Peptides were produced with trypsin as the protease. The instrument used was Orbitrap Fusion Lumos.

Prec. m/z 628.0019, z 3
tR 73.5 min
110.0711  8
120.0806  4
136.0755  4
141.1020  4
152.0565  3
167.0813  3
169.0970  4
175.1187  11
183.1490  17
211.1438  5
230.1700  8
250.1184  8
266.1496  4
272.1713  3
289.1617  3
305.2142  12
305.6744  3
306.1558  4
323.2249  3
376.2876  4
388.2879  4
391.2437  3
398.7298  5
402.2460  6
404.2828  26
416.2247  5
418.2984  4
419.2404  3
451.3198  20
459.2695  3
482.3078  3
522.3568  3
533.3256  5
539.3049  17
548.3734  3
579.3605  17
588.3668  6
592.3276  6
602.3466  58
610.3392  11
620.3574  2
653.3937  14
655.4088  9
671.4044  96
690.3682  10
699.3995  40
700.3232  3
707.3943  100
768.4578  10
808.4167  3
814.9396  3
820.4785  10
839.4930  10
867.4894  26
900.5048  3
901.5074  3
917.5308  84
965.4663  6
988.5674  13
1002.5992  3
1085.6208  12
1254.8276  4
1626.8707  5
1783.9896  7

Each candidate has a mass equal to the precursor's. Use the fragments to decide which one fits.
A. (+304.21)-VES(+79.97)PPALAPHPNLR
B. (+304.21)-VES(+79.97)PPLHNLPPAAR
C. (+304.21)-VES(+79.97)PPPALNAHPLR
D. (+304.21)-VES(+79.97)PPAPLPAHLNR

The answer is D, (+304.21)-VES(+79.97)PPAPLPAHLNR.

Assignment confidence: 0.99
Assignments: imm. H at 110.0711, PA-CO internal at 141.1020, PA internal at 169.0970, y1 at 175.1187, PL-CO internal at 183.1490, PL internal at 211.1438, PPA internal at 266.1496, y2 at 289.1617, whole tag at 305.2142, y5++ at 305.6744, PAH internal at 306.1558, a1 at 376.2876, y3 at 402.2460, b1 at 404.2828, LPAH internal at 419.2404, y8++ at 459.2695, b2 at 533.3256, y4 at 539.3049, b3-H3PO4 at 602.3466, y5 at 610.3392, y6-NH3 at 690.3682, b4-H3PO4 at 699.3995, b3 at 700.3232, y6 at 707.3943, y7 at 820.4785, b6-H3PO4 at 867.4894, y8-NH3 at 900.5048, y8 at 917.5308, b6 at 965.4663, y9 at 988.5674, y10 at 1085.6208